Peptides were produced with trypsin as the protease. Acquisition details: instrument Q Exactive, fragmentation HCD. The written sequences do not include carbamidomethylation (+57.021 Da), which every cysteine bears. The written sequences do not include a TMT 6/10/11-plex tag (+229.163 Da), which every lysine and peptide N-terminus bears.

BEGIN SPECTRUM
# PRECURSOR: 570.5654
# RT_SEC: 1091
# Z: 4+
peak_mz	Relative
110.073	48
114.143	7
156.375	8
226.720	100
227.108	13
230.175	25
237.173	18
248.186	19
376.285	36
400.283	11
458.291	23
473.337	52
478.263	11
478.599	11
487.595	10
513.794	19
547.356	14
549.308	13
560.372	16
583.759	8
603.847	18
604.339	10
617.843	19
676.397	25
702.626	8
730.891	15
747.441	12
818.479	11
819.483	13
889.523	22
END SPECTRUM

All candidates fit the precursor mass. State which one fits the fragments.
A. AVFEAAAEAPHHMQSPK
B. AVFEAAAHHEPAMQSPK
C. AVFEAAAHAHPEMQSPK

C = AVFEAAAHAHPEMQSPK.

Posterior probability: 99%
Explained peaks: 110.073 (immonium H), 227.108 (int PE), 230.175 (tag ion), 237.173 (y2(2+)), 376.285 (y1), 400.283 (b2), 473.337 (y2), 487.595 (b12(3+)), 513.794 (b8(2+)), 547.356 (b3), 549.308 (b9(2+)), 560.372 (y3), 617.843 (b10(2+)), 676.397 (b4), 730.891 (b12(2+)), 747.441 (b5), 818.479 (b6), 819.483 (y5), 889.523 (b7)